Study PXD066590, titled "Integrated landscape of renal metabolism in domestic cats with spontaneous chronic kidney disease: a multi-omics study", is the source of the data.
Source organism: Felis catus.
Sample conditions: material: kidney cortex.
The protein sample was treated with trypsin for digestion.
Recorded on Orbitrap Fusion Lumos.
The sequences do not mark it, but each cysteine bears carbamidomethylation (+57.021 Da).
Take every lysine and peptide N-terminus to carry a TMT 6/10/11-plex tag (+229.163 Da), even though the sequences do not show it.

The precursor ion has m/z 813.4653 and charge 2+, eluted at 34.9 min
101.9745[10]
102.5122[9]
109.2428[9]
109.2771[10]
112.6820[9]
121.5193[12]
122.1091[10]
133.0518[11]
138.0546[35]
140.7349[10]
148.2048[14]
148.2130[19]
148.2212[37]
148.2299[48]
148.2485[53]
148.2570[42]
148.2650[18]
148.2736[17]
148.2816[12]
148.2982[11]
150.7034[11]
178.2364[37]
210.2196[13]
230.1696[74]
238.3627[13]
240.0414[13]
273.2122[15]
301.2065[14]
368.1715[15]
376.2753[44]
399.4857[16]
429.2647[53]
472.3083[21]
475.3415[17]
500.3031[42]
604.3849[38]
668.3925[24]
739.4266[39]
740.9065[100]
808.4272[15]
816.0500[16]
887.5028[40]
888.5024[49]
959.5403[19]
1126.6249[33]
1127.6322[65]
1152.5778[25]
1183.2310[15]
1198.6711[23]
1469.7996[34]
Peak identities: y1 +K 376.2753, y2 +V 475.3415, y3 +E 604.3849, y6 +PAD 887.5028, y9 +PAA 1126.6249, b1 +A 301.2065, b2 +Q 429.2647, b3 +A 500.3031, b5 +PA 668.3925, b6 +A 739.4266, a1 273.2122, a3 472.3083, intact tag 230.1696
Matches:
#1 AQAPAAPADEVK (prob. 99%)
Mods: only the fixed ones
Monoisotopic mass: 1624.9190 Da
Precursor mass error: -1.8 ppm
Share of listed intensity explained: 34%
Backbone bonds with an ion: 8 of 11
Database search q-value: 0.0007
Protein's organism: Felis catus
Order not shown by the fragments: P4-A5, P7-D9